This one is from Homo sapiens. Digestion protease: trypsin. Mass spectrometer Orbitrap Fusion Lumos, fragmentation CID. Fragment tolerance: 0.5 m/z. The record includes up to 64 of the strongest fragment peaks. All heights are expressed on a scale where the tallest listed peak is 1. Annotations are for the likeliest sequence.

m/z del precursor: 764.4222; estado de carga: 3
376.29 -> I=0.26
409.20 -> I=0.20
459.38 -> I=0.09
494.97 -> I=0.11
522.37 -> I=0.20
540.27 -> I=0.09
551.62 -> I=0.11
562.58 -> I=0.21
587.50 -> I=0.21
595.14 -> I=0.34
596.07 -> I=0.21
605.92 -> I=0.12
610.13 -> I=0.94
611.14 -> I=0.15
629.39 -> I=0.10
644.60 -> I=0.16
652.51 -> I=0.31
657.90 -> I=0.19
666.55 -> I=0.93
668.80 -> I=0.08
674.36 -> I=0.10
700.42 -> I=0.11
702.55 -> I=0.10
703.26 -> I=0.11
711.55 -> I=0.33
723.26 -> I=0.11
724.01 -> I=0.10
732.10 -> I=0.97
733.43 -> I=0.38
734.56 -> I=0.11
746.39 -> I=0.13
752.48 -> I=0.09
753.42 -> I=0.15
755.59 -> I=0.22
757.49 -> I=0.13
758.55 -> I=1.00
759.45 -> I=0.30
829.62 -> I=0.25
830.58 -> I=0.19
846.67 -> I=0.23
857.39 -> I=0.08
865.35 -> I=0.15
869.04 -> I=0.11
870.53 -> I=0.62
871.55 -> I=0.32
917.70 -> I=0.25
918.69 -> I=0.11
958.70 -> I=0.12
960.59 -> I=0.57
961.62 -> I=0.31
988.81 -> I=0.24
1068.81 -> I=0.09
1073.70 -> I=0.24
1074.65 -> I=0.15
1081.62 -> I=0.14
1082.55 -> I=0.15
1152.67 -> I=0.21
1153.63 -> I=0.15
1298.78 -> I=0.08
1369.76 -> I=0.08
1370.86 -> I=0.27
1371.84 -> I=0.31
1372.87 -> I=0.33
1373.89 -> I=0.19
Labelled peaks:
| m/z | ion |
|---|---|
| 758.55 | y4 |
| 732.10 | b12²⁺ |
| 610.13 | b10²⁺ |
| 666.55 | b11²⁺ |
| 870.53 | b7 |
| 960.59 | y6 |
| 711.55 | y10²⁺ |
| 871.55 | b7 13C |
| 961.62 | y6 13C |
| 759.45 | y4 13C |
| 376.29 | y1 |
| 829.62 | y5 |
| 1073.70 | y7 |
| 1074.65 | y7 13C |
| 1081.62 | b9 |
| 757.49 | b6 |
| 958.70 | b16²⁺ |
| 605.92 | y8²⁺ |
| 700.42 | b5 |
| 668.80 | y16³⁺ |
| 857.39 | b15-NH3²⁺ |
Best hit: (tmt)-GMAPNGLPNHIMAPVWK(tmt)
Probability: 0.99
Runners-up: none
Mods: a TMT 6/10/11-plex tag on the N-terminus and a TMT 6/10/11-plex tag on K17 | Elemental formula: C99[13C]8H169N25[15N]2O24S2 | Monoisotopic mass: 2290.2484 Da | Mass error: -1.6 ppm | Matched intensity: 52% | Bond coverage: 10 of 16 | Protein match: General transcription factor 3C polypeptide 2 (GTF3C2, Q8WUA4) | Residues: 293-309 | Observed mass: 2290.245 Da